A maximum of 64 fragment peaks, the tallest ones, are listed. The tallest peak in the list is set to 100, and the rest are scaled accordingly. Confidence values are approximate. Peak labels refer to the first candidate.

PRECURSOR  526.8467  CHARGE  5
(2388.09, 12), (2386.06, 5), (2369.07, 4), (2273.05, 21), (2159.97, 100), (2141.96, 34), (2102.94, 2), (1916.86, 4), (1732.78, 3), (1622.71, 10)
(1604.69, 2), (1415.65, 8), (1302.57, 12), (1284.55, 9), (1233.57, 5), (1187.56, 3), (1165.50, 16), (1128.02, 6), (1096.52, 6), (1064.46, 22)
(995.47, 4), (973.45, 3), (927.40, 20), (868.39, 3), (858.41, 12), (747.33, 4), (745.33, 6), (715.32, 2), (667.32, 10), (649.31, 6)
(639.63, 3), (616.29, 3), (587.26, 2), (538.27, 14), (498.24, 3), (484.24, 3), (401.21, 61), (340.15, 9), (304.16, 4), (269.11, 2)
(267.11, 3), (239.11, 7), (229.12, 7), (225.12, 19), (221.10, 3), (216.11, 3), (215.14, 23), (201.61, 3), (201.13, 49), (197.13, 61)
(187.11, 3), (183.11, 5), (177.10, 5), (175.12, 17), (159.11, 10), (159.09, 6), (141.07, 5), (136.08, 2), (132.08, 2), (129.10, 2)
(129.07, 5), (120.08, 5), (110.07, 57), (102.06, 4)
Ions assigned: {"y1 +R": 175.12, "y2 +E": 304.16, "y3 +P": 401.21, "y4 +H": 538.27, "y5 +E": 667.32, "y7 +ME": 927.40, "y8 +H": 1064.46, "y9 +T": 1165.50, "y10 +H": 1302.57, "y11 +L": 1415.65, "y15": 1916.86, "y15^3": 639.63, "y16 +W": 2102.94, "y17 +G": 2159.97, "y18 +L": 2273.05, "y19 +D": 2388.09, "y5-H2O": 649.31, "y10-H2O": 1284.55, "y17-H2O": 2141.96, "y18-H2O^2": 1128.02, "b2-H2O": 225.12, "b3-H2O": 340.15, "b16-H2O^2": 973.45, "a1": 102.06, "a2": 215.14, "internal LD-CO": 201.13, "internal HT-H2O": 221.10, "internal LD": 229.12, "internal HT": 239.11, "internal EH": 267.11, "internal HM": 269.11, "imm. H": 110.07, "imm. W": 159.09}
Potential peptides:
- ELDLGWTRDELHTHMEEHPER (0.99)
Chemical formula: C112H168N34O38S
Calculated mass: 2629.1979 Da
Precursor error: -0.3 ppm
Explained intensity: 75%
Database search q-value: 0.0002
Protein: Putative cysteine ligase BshC (bshC, P55342)
Protein positions: 306-326

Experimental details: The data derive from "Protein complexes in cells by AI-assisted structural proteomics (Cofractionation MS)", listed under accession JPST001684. This one is from Bacillus subtilis subsp. subtilis str. 168. Conditions of this sample: strain: 168. Protein digestion was performed with trypsin. Spectrometer: Q Exactive.